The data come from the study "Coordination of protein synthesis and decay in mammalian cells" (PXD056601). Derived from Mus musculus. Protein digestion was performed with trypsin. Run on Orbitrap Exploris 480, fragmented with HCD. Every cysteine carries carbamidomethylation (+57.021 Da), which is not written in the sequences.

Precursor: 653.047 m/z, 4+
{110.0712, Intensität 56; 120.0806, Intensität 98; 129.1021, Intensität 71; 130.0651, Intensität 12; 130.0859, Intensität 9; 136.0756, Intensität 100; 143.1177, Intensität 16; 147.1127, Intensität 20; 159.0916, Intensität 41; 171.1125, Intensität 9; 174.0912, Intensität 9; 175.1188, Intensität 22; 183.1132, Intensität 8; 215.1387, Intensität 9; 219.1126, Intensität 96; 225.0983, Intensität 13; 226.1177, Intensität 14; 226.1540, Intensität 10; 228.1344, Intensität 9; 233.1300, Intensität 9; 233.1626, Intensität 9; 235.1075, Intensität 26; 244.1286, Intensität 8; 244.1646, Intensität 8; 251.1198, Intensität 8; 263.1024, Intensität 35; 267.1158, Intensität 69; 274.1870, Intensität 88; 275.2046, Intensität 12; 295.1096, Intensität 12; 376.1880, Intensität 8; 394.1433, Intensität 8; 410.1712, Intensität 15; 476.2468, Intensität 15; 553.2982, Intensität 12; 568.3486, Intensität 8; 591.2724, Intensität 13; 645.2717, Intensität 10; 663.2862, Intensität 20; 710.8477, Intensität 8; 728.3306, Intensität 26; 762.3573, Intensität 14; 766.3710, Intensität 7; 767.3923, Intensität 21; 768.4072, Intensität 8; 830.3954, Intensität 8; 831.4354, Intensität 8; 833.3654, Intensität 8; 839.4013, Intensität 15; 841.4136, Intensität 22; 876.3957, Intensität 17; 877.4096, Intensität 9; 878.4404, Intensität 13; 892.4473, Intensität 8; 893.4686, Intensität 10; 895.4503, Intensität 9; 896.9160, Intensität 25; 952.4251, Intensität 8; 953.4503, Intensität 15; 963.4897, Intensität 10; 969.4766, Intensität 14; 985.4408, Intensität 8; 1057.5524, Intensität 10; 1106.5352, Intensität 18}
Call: YMFDFLDEQADKHQIHDSDVR
Reliability: 99%
Could also be: none in contention
Chemical formula: C114H165N31O38S
Explained intensity: 55%
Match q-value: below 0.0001
From protein: Plexin-A1 (Plxna1, P70206)
Position in protein: 1715-1735
Annotated peaks: 175.1188 is y1, 274.1870 is y2, 476.2468 is y4, 591.2724 is y5, 728.3306 is y6, 841.4136 is y7, 969.4766 is y8, 1106.5352 is y9, 710.8477 is y12²⁺, 839.4013 is y14²⁺, 896.9160 is y15²⁺, 953.4503 is y16²⁺, 295.1096 is b2, 766.3710 is y13-NH3²⁺, 830.3954 is y14-H2O²⁺, 267.1158 is a2, 235.1075 is internal-FD-CO, 244.1286 is internal-DK, 263.1024 is internal-FD, 376.1880 is internal-DFL, 394.1433 is internal-MFD, 410.1712 is internal-FDF, 110.0712 is imm. H, 120.0806 is imm. F, 136.0756 is imm. Y
Probable co-eluting peptide: HSFFSGVNWQDVYDKK/3 at m/z 652.98, with 147.1127 is y1, 225.0983 is b2, 553.2982 is y4, 663.2862 is b6, 762.3573 is b7, 767.3923 is y6, 876.3957 is b8, 895.4503 is y7